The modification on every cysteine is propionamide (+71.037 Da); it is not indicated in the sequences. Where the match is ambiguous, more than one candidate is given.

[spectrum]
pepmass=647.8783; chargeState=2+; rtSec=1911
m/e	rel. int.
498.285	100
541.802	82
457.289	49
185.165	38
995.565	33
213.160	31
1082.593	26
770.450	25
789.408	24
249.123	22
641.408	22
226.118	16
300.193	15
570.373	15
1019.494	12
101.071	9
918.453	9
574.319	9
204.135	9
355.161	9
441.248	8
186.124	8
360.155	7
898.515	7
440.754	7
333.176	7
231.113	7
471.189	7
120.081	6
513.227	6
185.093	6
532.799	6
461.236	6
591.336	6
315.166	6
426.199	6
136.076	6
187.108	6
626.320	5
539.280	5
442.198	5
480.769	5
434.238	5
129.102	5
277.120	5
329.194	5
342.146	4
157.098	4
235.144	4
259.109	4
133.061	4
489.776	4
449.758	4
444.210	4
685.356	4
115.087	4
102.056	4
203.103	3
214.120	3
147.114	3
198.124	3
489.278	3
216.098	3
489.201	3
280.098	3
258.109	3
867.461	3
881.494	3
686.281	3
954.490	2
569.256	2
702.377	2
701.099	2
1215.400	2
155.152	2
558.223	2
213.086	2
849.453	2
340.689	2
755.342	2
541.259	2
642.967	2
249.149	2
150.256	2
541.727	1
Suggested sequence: IVSPQEALPGRK (confidence 99%)
Modifications: none
Elemental formula: C57H99N17O17
Theoretical neutral mass: 1293.7405 Da
Backbone bonds with an ion: 9 of 11
Protein match: Mitochondrial peptide methionine sulfoxide reductase (MSRA, P54149)
Peak identities:
y_9++ 498.285
y_10++ 541.802
y_4 457.289
a_2 185.165
y_9 995.565
b_2 213.160
y_10 1082.593
y_7 770.450
y_6 641.408
int PQ 226.118
b_3 300.193
y_5 570.373
imm(Q) 101.071
int PQE 355.161
y_8-NH3++ 441.248
y_8 898.515
y_8-H2O++ 440.754
int SP 185.093
y_10-H2O++ 532.799
y_11++ 591.336
int PQEA 426.199
int VS 187.108
int PQEAL 539.280
y_1-H2O 129.102
int SP-CO 157.098
y_9-NH3++ 489.776
y_8++ 449.758
imm(E) 102.056
y_1 147.114
int PQ-CO 198.124
y_9-H2O++ 489.278
int QE 258.109
y_8-NH3 881.494
Probable second peptide in the scan: EFTESQLQEGK (2+), giving y_2 204.135, b_2 277.120, y_3 333.176, y_4 461.236, y_5 574.319, y_6 702.377, y_7 789.408, y_8 918.453

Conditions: The sample was taken from Bos taurus. Kidney cortex and medulla powder was lysed, separated by SDS-PAGE, and each lane cut into 10 slices for in-gel trypsin digestion. Peptides were run on EASY-nLC 1200 C18 nanoLC with a Q Exactive HF Orbitrap; slice data merged per animal. Sample details: strain: German Holstein; material: kidney cortex and medulla; medium: total mixed ration, 15% crude protein. Cleaved with trypsin. Recorded on Q Exactive HF.